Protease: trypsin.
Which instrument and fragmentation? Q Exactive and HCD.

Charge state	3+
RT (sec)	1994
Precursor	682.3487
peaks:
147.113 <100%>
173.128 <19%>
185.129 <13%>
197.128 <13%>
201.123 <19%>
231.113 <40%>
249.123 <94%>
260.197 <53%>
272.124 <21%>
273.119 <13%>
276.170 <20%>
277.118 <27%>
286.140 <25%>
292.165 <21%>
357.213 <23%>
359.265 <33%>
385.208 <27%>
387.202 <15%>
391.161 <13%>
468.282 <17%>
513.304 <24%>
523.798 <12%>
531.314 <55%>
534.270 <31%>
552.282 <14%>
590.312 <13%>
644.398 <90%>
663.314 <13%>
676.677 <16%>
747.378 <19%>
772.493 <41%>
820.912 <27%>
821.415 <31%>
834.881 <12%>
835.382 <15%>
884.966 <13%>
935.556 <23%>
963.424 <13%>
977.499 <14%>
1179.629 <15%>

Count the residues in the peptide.
17 residues.

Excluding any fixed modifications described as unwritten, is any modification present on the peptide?
No, nothing to report.

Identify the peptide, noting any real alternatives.
  EFKFENADEYKLGDVIK: very strong

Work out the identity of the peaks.
147.113 (y1); 249.123 (a2); 260.197 (y2); 272.124 (internal GDV); 276.170 (internal FK); 277.118 (b2); 286.140 (internal LGD); 292.165 (internal YK); 359.265 (y3); 385.208 (internal LGDV); 387.202 (b3-H2O); 391.161 (internal FEN); 468.282 (y8++); 513.304 (y5-H2O); 523.798 (y9-H2O++); 531.314 (y5); 534.270 (b4-H2O); 552.282 (b4); 590.312 (y10++); 644.398 (y6); 663.314 (b5-H2O); 676.677 (parent-NH3+++); 747.378 (y13++); 772.493 (y7); 820.912 (y14++); 821.415 (y14++ isotope); 834.881 (b14-H2O++); 835.382 (b14-H2O++ isotope); 884.966 (y15++); 935.556 (y8); 963.424 (b8-H2O); 1179.629 (y10)

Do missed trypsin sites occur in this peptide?
Yes; the enzyme missed 2, after K3 and K11.